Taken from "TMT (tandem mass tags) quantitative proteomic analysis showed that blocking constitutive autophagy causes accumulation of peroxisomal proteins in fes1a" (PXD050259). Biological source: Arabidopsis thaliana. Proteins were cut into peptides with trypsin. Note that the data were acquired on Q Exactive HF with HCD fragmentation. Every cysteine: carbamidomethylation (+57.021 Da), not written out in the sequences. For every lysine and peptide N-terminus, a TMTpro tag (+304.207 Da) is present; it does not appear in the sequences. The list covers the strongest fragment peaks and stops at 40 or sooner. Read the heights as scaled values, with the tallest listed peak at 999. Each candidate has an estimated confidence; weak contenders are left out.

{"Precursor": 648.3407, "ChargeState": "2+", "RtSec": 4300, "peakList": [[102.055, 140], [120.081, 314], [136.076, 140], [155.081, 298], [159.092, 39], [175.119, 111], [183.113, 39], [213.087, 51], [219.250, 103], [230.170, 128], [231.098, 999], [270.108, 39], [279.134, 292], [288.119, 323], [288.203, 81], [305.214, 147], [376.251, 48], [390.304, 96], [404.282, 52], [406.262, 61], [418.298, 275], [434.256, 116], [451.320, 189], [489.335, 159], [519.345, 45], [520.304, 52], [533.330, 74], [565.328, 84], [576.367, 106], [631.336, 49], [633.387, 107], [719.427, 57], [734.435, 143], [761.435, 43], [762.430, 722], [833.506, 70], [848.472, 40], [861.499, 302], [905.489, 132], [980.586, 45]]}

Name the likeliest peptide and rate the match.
{"LASGEVFGPD": 0.99}

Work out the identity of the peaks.
y2 (231.098); y3 (288.119); b1 (418.298); b2 (489.335); b3 (576.367); b4 (633.387); b5 (762.430); b6 (861.499); y2-H2O (213.087); y3-H2O (270.108); a1 (390.304); a5 (734.435); a6 (833.506); int. GP (155.081); imm. E (102.055); imm. F (120.081); intact tag (305.214)

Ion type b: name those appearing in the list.
b1, b2, b3, b4, b5 and b6.

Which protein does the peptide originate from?
Malate dehydrogenase [NADP], chloroplastic (At5g58330, Q8H1E2), residues 119 to 128; the same sequence is also encoded elsewhere (other genes: 2).

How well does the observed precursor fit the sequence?
We calculate m/z 648.3438, so the error is -4.7 ppm.